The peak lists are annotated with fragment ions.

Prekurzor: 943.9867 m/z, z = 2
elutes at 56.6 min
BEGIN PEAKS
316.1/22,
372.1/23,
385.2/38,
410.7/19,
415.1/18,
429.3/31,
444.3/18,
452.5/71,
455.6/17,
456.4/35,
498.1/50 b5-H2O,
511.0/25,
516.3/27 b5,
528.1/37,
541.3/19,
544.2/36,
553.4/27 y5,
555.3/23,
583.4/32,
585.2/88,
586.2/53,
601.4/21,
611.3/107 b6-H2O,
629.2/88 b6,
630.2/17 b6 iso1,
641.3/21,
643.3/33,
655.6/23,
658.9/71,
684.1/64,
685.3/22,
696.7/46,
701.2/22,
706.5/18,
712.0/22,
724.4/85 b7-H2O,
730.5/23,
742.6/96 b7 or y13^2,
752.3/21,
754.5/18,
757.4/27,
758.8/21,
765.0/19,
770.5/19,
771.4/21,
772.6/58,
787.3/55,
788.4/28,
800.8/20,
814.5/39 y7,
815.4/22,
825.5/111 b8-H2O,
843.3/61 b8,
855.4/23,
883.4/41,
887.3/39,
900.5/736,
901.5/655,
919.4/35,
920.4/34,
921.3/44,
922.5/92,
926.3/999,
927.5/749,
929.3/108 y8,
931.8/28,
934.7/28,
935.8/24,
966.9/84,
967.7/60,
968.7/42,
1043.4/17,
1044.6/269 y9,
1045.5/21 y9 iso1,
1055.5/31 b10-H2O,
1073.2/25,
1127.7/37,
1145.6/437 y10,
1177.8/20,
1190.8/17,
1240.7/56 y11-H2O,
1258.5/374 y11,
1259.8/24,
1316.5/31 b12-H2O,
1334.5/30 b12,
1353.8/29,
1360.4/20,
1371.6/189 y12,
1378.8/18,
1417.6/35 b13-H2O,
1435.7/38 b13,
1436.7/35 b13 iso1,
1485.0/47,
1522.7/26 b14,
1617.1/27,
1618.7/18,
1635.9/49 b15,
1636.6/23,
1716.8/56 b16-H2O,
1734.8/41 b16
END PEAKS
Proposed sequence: EASDIILTDDNFTSIVK(+6) (0.99)
Molecular formula: C76[13C]6H133N19O31
Monoisotopic mass: 1885.9616 Da
Bond coverage: 11 of 16
Precursor neutral mass: 1885.959 Da
Residues whose order the peaks leave open: E1-I5, N11-F12

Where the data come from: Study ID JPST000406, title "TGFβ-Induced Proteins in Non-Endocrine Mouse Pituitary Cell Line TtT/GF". Sample from Mus musculus. TtT/GF cells SILAC-labelled (light Arg/Lys vs 13C6 Arg/Lys); vehicle (light) mixed with TGFβ or SB431542 (heavy) samples; proteins fractionated into about 24 fractions; LC-MS/MS on LTQ Orbitrap. Proteins were digested with trypsin. The mass spectrometer was LTQ Orbitrap. Fragment tolerance: 0.5 m/z.